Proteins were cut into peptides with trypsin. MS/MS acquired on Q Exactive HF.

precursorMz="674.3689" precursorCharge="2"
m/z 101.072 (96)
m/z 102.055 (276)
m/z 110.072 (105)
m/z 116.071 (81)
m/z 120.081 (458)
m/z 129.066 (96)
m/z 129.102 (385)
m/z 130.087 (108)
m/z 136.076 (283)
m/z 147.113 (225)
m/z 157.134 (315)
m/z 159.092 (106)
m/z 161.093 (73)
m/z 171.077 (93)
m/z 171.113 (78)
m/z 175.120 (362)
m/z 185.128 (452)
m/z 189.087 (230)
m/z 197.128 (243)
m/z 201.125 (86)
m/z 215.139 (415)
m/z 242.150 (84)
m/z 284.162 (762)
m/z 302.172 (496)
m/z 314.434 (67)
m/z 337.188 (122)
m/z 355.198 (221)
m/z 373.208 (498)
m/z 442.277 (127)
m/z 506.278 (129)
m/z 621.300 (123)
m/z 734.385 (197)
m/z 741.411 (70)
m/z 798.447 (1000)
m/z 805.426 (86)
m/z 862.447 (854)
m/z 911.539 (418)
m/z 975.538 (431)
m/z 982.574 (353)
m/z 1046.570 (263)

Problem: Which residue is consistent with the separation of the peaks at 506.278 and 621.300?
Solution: The distance between the peaks is 115.022, which fits the residue mass of aspartate (D), 115.027.

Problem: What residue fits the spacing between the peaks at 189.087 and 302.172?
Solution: Observed 113.085, residue mass 113.084, matched to leucine or isoleucine (L/I).

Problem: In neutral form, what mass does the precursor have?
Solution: It comes to 1346.723 Da, via (m/z − 1.00728) × 2.

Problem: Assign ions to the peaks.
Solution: y_1+ +R 175.120 | y_4+ +ALM[Oxidation] 506.278 | y_5+ +D 621.300 | y_6+ +L 734.385 | y_7+ +A 805.426 | y_8+ +G 862.447 | y_9+ +L 975.538 | y_10+ +A 1046.570 | b_2+ +ST 189.087 | b_3+ +I 302.172 | b_4+ +A 373.208 | y_4-CH4SO+ 442.277 | y_8-CH4SO+ 798.447 | y_9-CH4SO+ 911.539 | y_10-CH4SO+ 982.574 | b_2-H2O+ 171.077 | b_3-H2O+ 284.162 | b_4-H2O+ 355.198 | a_2+ 161.093 | internal GA-CO 101.072 | internal GA 129.066 | internal IA-CO 157.134 | internal LG 171.113 | internal IA 185.128 | internal TI-H2O 197.128 | internal TI 215.139 | internal ALG 242.150

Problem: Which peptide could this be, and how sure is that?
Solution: STIALGALDALM[Oxidation]R (0.99)

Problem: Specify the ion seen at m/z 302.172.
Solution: The signal at m/z 302.172 corresponds to b_3+, namely the first 3 residues (STI), charge 1+.

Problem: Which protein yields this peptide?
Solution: Phosphate acetyltransferase (pta, A0ACD4B468, Microbacterium maritypicum), residues 17 to 29 (not unique: other genes encoding it, 1).